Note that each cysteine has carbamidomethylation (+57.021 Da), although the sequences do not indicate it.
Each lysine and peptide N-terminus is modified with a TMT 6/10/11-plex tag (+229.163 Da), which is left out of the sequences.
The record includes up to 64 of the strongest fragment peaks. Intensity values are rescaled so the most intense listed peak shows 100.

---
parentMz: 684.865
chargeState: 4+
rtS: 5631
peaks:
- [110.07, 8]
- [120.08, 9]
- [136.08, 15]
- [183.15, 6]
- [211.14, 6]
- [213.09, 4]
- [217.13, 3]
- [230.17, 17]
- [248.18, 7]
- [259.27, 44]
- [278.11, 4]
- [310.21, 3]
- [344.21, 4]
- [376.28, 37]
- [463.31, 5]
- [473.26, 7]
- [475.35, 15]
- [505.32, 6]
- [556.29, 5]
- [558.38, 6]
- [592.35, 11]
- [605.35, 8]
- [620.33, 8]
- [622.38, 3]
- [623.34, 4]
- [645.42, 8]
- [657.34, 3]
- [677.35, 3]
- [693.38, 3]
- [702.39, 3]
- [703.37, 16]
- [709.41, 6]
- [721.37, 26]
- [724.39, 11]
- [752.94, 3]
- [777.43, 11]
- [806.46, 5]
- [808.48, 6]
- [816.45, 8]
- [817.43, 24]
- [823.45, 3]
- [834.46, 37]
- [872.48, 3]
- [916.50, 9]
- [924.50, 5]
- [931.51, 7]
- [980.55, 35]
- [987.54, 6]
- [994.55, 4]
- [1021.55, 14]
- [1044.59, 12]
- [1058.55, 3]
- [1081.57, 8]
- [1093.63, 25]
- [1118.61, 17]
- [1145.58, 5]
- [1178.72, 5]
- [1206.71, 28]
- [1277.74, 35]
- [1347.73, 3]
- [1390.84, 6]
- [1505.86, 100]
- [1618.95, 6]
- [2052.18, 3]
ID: FLDPDVAASAAAENAAGLVTCSK (85%) / none of these (15%)
Chemical formula: C113[13C]8H196N28[15N]2O39S | Theoretical neutral mass: 2735.4206 Da | Share of listed intensity explained: 20% | Bonds covered: 9 of 22 | Protein's organism: Bacillus subtilis | Measured neutral mass: 2735.431 Da
Explained peaks: imm F = 120.08; whole tag = 230.17; y1 = 376.28; y2 = 463.31; b3 = 605.35; y3 = 623.34; y4 = 724.39; b5 = 817.43; y5 = 823.45; b6 = 916.50; b7 = 987.54; y9-NH3 = 1118.61
Another precursor seems to contribute: NEFTLPLVAYNVSGEYSM[+15.9949]VK, 4+, precursor 684.61. Ions: b2 = 473.26; y2 = 475.35; b3 = 620.33; y3 = 622.38; y4 = 709.41; b4 = 721.37; b5 = 834.46; y5 = 872.48; b6 = 931.51; b7 = 1044.59; y7 = 1058.55; y8 = 1145.58

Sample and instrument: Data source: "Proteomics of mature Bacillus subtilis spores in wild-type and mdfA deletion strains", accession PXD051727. The origin of the sample is Bacillus subtilis PY79. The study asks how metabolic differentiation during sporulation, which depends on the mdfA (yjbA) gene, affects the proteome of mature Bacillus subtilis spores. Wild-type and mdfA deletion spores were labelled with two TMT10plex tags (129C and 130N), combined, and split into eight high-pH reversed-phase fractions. Sample conditions: strain: PY79; material: mature spores; extract: high pH reversed-phase peptide fraction; fraction: 5. Proteins were subjected to digestion with trypsin. Recorded on Orbitrap Fusion.